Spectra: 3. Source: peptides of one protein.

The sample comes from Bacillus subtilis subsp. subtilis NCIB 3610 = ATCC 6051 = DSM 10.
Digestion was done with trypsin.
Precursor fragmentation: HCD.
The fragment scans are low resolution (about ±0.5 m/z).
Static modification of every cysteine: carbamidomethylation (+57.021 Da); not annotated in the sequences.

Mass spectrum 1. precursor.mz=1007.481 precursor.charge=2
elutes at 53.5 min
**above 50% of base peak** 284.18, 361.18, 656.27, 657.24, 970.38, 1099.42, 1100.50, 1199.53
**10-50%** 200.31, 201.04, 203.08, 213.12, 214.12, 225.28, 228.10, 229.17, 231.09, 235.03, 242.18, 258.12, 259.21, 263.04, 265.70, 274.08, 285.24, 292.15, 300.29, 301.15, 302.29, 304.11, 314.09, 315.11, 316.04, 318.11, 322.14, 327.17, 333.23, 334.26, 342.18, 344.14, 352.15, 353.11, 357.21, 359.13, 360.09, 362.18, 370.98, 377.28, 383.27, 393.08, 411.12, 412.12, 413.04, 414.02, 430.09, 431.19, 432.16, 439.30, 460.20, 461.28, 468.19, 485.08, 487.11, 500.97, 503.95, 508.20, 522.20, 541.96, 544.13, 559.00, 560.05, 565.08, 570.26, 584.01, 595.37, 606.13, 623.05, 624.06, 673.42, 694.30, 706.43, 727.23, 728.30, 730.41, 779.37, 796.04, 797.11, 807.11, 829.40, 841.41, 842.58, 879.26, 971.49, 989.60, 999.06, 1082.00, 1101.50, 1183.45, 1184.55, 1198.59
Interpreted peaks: 203.08 [a2]; 213.12 [b2-H2O]; 231.09 [b2]; 318.11 [b3]; 361.18 [y2]; 460.20 [y3]; 522.20 [b5]; 656.27 [y5]; 673.42 [y11++]; 727.23 [y6]; 841.41 [y7]; 970.38 [y8]; 971.49 [y8 iso1]; 1099.42 [y9]; 1198.59 [y10]
Ranking:
1. VMSM(ox)GFFVEENAPVVWR (confidence 0.95)
2. VM(ox)SMGFFVEENAPVVWR (confidence 0.05)

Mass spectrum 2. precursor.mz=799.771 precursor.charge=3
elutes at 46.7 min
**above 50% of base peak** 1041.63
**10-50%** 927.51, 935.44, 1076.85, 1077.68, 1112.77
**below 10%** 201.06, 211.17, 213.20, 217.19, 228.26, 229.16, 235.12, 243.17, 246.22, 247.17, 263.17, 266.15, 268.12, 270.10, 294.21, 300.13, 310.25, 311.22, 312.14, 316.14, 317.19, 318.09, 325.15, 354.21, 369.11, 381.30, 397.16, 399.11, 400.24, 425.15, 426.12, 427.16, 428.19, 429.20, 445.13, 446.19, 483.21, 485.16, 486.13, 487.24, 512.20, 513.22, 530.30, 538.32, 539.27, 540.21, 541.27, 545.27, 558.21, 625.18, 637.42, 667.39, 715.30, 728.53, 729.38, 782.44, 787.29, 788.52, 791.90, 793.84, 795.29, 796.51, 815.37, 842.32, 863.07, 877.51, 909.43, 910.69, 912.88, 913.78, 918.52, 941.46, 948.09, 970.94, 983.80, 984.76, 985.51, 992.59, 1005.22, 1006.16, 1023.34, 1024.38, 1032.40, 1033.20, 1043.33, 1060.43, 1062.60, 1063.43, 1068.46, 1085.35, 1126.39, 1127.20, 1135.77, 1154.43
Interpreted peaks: 213.20 [b2]; 229.16 [y2-NH3]; 246.22 [y2]; 317.19 [y3]; 381.30 [b4-H2O]; 399.11 [b4]; 791.90 [y14++]; 815.37 [b7]; 1076.85 [b19++]
Ranking:
1. LVGEMREPFLQRPLGELDAVK (confidence 0.99)

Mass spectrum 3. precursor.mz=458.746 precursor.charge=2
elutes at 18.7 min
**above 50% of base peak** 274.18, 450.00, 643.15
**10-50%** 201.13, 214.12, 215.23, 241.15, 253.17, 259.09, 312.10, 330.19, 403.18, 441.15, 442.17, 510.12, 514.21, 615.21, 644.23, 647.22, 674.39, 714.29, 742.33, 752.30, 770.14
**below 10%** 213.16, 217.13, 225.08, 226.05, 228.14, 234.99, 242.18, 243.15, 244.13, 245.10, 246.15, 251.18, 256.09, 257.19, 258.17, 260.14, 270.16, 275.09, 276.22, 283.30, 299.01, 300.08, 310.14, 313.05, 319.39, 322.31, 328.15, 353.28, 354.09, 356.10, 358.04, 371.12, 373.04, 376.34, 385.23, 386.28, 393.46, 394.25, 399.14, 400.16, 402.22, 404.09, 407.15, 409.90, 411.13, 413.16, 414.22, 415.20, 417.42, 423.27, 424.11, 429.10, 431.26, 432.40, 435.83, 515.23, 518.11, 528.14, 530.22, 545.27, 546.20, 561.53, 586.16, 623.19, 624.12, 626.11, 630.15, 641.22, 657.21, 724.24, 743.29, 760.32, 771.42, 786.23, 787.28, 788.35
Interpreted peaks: 253.17 [b2-NH3]; 256.09 [y2-H2O]; 270.16 [b2]; 274.18 [y2]; 385.23 [y3-H2O]; 399.14 [b3]; 403.18 [y3]; 404.09 [y3 iso1]; 450.00 [precursor-H2O++]; 514.21 [b4]; 515.23 [b4 iso1]; 643.15 [b5]; 644.23 [b5 iso1]; 647.22 [y5]; 714.29 [a6]; 742.33 [b6]; 743.29 [b6 iso1]
Ranking:
1. IREDEVR (confidence 0.99)

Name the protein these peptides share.
Iron-sulfur cluster carrier protein (salA, P50863).

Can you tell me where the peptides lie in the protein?
IREDEVR (2-8), LVGEMREPFLQRPLGELDAVK (10-30), VMSMGFFVEENAPVVWR (177-193).

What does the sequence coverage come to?
Covered: 45 of 352 residues = 13%.